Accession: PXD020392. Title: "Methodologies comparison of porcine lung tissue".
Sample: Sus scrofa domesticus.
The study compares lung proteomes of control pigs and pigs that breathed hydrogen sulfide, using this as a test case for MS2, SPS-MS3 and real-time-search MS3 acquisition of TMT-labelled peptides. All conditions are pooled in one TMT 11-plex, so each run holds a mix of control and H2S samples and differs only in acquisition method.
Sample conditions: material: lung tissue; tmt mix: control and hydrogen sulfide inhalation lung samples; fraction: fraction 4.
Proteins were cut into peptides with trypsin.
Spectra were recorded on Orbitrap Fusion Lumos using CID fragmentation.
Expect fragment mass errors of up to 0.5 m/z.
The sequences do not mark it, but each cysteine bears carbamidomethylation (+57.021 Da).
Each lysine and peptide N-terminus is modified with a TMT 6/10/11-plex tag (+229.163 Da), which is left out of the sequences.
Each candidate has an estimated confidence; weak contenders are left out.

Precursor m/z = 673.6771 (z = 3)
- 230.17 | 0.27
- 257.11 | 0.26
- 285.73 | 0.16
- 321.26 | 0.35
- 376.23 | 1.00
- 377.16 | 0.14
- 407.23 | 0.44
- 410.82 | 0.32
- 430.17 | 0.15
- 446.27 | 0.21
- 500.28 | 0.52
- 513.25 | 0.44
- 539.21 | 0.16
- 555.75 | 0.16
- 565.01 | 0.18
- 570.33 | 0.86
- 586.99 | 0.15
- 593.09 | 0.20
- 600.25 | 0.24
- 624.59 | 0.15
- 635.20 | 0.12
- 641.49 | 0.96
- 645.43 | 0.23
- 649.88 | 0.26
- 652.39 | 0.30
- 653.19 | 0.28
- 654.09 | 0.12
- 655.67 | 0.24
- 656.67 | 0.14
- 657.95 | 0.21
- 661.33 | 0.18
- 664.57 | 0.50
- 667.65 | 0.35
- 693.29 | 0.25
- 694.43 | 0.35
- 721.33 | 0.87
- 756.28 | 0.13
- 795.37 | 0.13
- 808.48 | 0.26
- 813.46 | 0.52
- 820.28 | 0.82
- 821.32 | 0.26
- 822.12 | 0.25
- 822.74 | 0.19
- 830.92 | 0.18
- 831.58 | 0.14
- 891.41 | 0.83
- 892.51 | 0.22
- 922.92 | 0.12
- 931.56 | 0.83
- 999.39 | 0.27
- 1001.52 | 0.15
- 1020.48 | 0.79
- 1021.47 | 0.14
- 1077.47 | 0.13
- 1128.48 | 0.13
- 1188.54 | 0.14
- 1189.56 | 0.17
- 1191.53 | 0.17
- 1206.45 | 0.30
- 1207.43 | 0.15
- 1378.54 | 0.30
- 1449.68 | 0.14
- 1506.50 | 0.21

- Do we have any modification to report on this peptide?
  No, none to report.

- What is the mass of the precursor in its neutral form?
  The calculation (m/z − 1.00728) × 3 returns 2018.009 Da.

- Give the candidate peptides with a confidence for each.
  AEYQVAEGEGDAGHK (0.99)

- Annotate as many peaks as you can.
  257.11	y2²⁺
285.73	y3²⁺
321.26	y4²⁺
376.23	y1
377.16	y1 iso1
407.23	y6²⁺
410.82	b5²⁺
430.17	b2
500.28	y8²⁺
513.25	y2
539.21	b8²⁺
555.75	y9-H2O²⁺
565.01	y9²⁺
570.33	y3
600.25	y10²⁺
649.88	y11²⁺
667.65	prec-H2O³⁺
693.29	a4
721.33	b4
756.28	y5
795.37	y13²⁺ or y6-H2O
813.46	y6
820.28	b5
821.32	b5 iso1
822.74	b14²⁺
891.41	b6
892.51	b6 iso1
999.39	y8
1020.48	b7
1021.47	b7 iso1
1077.47	b8
1128.48	y9
1188.54	b9-H2O
1206.45	b9
1207.43	b9 iso1
1378.54	b11
1449.68	b12
1506.50	b13

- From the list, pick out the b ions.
  b2, b4, b5, b6, b7, b8, b9, b11, b12, b13 and b14.

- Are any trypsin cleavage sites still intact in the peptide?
  The peptide contains none.

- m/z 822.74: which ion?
  The peak at m/z 822.74 is assigned to b14²⁺, which represents the first 14 residues (AEYQVAEGEGDAGH), charge 2+.

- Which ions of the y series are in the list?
  y1, y2, y3, y4, y5, y6, y8, y9, y10 and y11.